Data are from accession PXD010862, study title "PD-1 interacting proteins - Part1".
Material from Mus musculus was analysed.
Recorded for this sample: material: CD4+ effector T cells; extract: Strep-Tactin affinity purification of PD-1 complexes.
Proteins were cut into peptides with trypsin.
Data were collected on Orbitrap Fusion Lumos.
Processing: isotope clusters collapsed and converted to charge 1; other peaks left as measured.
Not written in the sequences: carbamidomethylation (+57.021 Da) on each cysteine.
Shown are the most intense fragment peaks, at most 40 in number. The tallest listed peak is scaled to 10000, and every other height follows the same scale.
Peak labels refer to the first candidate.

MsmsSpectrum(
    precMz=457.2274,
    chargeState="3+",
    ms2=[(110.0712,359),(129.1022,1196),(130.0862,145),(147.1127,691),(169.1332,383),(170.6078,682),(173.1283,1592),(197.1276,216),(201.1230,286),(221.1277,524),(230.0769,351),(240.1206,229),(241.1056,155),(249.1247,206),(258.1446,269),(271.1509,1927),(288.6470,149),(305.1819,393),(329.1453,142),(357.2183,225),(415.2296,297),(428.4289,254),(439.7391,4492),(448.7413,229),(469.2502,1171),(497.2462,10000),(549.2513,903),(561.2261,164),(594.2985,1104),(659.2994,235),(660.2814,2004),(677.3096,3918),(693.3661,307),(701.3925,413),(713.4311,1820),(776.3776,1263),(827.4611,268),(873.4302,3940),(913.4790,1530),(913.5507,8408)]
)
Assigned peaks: y1-H2O+ at 129.1022, y1-NH3+ at 130.0862, y1+ at 147.1127, internal PV-CO at 169.1332, internal PV at 197.1276, b5-H2O++ at 240.1206, b5++ at 249.1247, b3+ at 271.1509, b6-H2O++ at 288.6470, y3+ at 305.1819, a5+ at 469.2502, b5+ at 497.2462, y5+ at 549.2513, b6+ at 594.2985, y6-H2O+ at 659.2994, y6-NH3+ at 660.2814, y6+ at 677.3096, b7+ at 693.3661, y7+ at 776.3776, y8+ at 873.4302
Top hit: RGGPEPVQDETGK
P(correct): 99%
Protein: Signal-induced proliferation-associated protein 1 (Sipa1, P46062)
Residues: 780-792
Protein's organism: Mus musculus
Residues the ladder does not order: R1-G3, P4-E5, D9-E10, T11-G12